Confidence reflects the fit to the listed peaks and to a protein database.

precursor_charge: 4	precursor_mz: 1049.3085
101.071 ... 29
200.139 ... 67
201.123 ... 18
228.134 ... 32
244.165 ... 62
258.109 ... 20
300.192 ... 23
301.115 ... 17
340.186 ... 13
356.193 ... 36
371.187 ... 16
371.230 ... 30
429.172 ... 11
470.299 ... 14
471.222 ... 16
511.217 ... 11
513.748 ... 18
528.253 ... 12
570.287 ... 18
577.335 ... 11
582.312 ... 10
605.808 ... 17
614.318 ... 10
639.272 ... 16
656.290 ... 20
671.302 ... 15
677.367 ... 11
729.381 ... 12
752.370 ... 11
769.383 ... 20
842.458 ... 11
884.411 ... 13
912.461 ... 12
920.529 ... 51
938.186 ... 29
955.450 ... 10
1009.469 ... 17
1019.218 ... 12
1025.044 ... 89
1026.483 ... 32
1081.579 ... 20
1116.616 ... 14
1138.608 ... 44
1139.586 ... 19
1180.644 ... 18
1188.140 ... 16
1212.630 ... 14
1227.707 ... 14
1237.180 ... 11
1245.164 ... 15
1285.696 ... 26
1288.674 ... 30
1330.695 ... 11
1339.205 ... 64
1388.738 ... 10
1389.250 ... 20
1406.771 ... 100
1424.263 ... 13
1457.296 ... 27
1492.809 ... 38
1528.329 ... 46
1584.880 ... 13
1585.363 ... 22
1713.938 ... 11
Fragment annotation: [(244.165, "y2 +PK"), (577.335, "y5 +GYI"), (920.529, "y8 +PFV"), (1212.630, "y10 +YE"), (1713.938, "y14"), (1180.644, "y19^2"), (1237.180, "y20^2 +I"), (1406.771, "y23^2 +PLE"), (938.186, "y23^3"), (1457.296, "y24^2 +T"), (1492.809, "y25^2 +A"), (1528.329, "y26^2 +A"), (1019.218, "y26^3"), (1584.880, "y27^2 +I"), (228.134, "b2 +NL"), (356.193, "b3 +Q"), (471.222, "b4 +D"), (656.290, "b6 +GQ"), (769.383, "b7 +I"), (884.411, "b8 +D"), (955.450, "b9 +A"), (1026.483, "b10 +A"), (1139.586, "b11 +I"), (511.217, "b5-NH3"), (639.272, "b6-NH3"), (752.370, "b7-NH3"), (1009.469, "b10-NH3"), (200.139, "a2"), (258.109, "int. DAA"), (301.115, "int. QDG"), (340.186, "int. PLE"), (371.230, "int. IKE"), (429.172, "int. QDGQ"), (582.312, "int. PLEIE"), (677.367, "int. PFVGYI"), (729.381, "int. PLEIEF"), (101.071, "imm Q")]
ID: NLQDGQIDAAIAATPLEIEFIKEKPLYYEPFVGYIPK
ID confidence: 99%
Mods: none
Chemical formula: C198H301N43O57
Precursor error: +1.7 ppm
Bond coverage: 19 of 36
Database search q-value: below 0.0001
Protein match: Transcriptional regulator, LysR family (Celly_2508, F0RI44)
Residues: 135-171
Stretches of unproven order: N1-L2, G5-Q6, P15-E17, E19-E23, K24-Y27, Y28-E29, P30-V32, G33-I35, P36-K37

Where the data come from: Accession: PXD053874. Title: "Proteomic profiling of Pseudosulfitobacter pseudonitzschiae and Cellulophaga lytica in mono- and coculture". Species listed for the study: Cellulophaga lytica and Pseudosulfitobacter pseudonitzschiae. Digested with trypsin. Acquisition details: instrument Orbitrap Exploris 480, fragmentation HCD.